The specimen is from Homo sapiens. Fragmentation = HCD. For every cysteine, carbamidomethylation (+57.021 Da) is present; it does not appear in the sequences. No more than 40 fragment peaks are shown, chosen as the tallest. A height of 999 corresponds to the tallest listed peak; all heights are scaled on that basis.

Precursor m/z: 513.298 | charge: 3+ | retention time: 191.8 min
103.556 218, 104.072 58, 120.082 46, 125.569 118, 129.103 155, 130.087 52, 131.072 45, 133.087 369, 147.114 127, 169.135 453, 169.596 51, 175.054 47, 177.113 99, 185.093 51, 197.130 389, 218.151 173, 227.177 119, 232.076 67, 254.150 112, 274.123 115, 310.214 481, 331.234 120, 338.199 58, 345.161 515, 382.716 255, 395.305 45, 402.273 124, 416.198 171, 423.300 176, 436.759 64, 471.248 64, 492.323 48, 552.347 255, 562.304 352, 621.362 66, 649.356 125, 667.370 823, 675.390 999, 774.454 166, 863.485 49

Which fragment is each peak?
147.114 = y1+, 218.151 = y2+, 331.234 = y3+, 402.273 = y4+, 562.304 = y5+, 675.390 = y6+, 338.199 = y6++, 774.454 = y7+, 197.130 = b2+, 310.214 = b3+, 423.300 = b4+, 552.347 = b5+, 667.370 = b6+, 863.485 = b8+, 129.103 = y1-H2O+, 130.087 = y1-NH3+, 649.356 = b6-H2O+, 169.135 = a2+, 395.305 = a4+, 227.177 = internal-LL, 232.076 = internal-CA, 274.123 = internal-LC, 345.161 = internal-LCA, 416.198 = internal-CALA, 471.248 = internal-LLED

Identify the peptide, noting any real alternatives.
PVLLEDPVLCALAK 0.99

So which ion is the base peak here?
m/z 675.390 is labelled y6+, which refers to the last 6 residues (LCALAK), charge 1+.